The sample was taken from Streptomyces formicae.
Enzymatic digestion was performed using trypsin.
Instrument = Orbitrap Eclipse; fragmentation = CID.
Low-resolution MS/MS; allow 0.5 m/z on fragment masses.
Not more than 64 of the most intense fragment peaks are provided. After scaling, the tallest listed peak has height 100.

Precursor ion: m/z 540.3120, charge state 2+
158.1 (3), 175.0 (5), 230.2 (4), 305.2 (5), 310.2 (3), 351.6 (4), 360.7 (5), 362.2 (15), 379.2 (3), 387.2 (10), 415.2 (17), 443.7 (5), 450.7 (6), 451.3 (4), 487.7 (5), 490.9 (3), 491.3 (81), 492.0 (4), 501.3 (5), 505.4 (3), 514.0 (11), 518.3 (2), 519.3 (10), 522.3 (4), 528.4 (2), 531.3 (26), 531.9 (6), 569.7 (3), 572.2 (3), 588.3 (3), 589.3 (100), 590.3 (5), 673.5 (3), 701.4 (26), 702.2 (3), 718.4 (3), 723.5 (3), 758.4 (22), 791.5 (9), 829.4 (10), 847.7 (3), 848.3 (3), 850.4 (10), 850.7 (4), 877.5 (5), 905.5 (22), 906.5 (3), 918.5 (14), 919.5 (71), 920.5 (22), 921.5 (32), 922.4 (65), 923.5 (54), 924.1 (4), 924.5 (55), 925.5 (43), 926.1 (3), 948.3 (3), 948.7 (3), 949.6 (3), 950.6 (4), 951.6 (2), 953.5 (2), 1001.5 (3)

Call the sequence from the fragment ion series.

The precursor, m/z 540.3120 with charge state 2+, has neutral mass 1078.609 Da.

For the y series, read from the C-terminus and start from water plus a proton (19.018):
y1 175.0: +156.0 = R
y3 379.2: +204.2 = a gap that may be F + G, or G + M(+15.99) (this step gives no order)
y5 589.3: +210.1 = a gap that may be L/I + P (this step gives no order)
y6 718.4: +129.1 = E
Last y -> MH+ (whole peptide): 361.2 = G with the terminal +304.21

b series from the N-terminal end, starting value H+ (1.007):
b1 362.2: +361.2 = G with the terminal +304.21
b2 491.3: +129.1 = E
b3 588.3: +97.0 = P
b4 701.4: +113.1 = L/I
b5 758.4: +57.0 = G
b6 905.5: +147.1 = F
The gap from the last b ion to the whole peptide (MH+, less water) is 156.1, which corresponds to R

Match = [+304.2071]-GEPIGFR, mass (calc.) = 1078.610 Da. The mass differences alone cannot distinguish L from I.

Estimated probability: 0.99
Fragment matches:
m/z 158.1: y1-NH3
m/z 175.0: y1
m/z 305.2: y2-NH3
m/z 362.2: b1
m/z 379.2: y3
m/z 491.3: b2
m/z 531.3: p-H2O(2+)
m/z 572.2: y5-NH3
m/z 588.3: b3
m/z 589.3: y5
m/z 590.3: y5 isotope
m/z 701.4: b4
m/z 718.4: y6
m/z 758.4: b5
m/z 877.5: a6
m/z 905.5: b6
m/z 906.5: b6 isotope